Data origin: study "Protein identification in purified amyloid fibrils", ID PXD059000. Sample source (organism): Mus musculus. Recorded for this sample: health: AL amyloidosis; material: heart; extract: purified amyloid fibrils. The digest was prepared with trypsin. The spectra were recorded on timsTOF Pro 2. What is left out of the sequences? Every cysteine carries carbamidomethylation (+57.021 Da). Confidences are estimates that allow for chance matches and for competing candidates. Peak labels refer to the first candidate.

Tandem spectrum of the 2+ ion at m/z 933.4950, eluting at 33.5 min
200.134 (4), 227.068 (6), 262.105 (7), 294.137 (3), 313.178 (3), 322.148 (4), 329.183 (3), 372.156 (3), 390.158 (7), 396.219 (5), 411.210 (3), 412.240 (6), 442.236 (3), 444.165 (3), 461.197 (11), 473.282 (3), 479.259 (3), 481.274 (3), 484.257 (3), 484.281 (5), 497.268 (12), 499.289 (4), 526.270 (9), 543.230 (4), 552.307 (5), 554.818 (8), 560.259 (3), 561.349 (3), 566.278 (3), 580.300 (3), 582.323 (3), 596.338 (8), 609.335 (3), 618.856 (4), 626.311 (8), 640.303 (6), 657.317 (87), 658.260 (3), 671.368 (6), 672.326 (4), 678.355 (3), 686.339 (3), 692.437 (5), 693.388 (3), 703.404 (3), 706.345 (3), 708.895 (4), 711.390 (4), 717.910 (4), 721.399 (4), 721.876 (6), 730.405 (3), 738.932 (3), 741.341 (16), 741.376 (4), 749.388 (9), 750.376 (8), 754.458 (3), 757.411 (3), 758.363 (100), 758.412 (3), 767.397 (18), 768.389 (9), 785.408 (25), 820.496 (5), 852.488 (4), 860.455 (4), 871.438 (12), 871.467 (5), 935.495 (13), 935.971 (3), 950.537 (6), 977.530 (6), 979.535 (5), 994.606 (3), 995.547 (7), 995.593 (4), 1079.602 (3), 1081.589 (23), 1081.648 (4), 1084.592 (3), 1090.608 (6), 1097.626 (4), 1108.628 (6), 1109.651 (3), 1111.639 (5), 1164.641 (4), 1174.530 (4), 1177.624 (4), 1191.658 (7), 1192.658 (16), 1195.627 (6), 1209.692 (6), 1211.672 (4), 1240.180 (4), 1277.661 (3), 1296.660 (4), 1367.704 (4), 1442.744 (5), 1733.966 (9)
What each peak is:
262.11	y2
372.16	y3-H2O
390.16	y3
444.17	y4-NH3
461.20	y4
481.27	b5-H2O
499.29	b5
543.23	y5-NH3
552.31	b6-H2O
560.26	y5
640.30	y6-NH3
657.32	y6
671.37	b7
741.34	y7-NH3
758.36	y7
767.40	b8-H2O
768.39	b8-NH3
785.41	b8
871.44	y8
977.53	b10-H2O
995.55	b10
1081.59	y10
1090.61	b11-H2O
1108.63	b11
1177.62	y11-H2O
1191.66	b12-H2O
1192.66	b12-NH3
1195.63	y11
1209.69	b12
1296.66	y12
1367.70	y13
1733.97	b17
Proposed peptide: IQASVATNPIITPVAQEN
Confidence: 99%
Chemical formula: C81H136N22O28; Precursor error: -7.5 ppm; Explained intensity: 59%; Cleavages seen: 12 of 17; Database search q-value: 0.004; Protein match: Apolipoprotein E (Apoe, P08226); Residues: 293-310; Taxon: Mus musculus; Precursor neutral mass: 1864.975 Da; Cleavage: one end was not made by the enzyme; Order not shown by the fragments: I1-V5, P9-I10